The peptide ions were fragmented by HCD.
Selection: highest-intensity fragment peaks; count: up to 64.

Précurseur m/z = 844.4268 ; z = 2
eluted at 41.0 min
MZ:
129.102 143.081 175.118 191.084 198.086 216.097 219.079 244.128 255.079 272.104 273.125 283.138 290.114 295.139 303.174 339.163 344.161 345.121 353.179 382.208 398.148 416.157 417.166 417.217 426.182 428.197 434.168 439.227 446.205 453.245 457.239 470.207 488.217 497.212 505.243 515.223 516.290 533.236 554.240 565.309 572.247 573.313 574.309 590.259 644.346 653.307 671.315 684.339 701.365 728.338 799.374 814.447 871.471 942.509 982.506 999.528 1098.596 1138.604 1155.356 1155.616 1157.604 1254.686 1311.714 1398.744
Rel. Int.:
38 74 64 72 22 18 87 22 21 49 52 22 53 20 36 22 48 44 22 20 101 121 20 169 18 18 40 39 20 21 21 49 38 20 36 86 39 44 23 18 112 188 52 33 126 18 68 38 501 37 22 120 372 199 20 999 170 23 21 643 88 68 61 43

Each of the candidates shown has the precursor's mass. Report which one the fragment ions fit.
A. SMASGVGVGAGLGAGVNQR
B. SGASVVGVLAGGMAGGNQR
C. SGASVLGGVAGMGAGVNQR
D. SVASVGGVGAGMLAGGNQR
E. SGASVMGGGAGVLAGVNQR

A = SMASGVGVGAGLGAGVNQR. The b and y ions that match come to 21 for A, 5 for B, 8 for C, 4 for D and 11 for E.

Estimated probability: 0.99
Peak assignments: 175.12 [y1]; 191.08 [a2]; 198.09 [int(ASG-18)]; 216.10 [int(ASG)]; 219.08 [b2]; 244.13 [int(SGV)]; 272.10 [b3-18]; 290.11 [b3]; 303.17 [y2]; 416.16 [b5-18]; 417.22 [y3]; 434.17 [b5]; 505.24 [a6]; 515.22 [b6-18]; 516.29 [y4]; 533.24 [b6]; 572.25 [b7-18]; 573.31 [y5]; 590.26 [b7]; 644.35 [y6]; 671.32 [b8-18]; 684.34 [y7-17]; 701.37 [y7]; 728.34 [b9-18]; 799.37 [b10-18]; 814.45 [y8]; 871.47 [y9]; 942.51 [y10]; 982.51 [y11-17]; 999.53 [y11]; 1098.60 [y12]; 1138.60 [y13-17]; 1155.62 [y13]; 1254.69 [y14]; 1311.71 [y15]; 1398.74 [y16]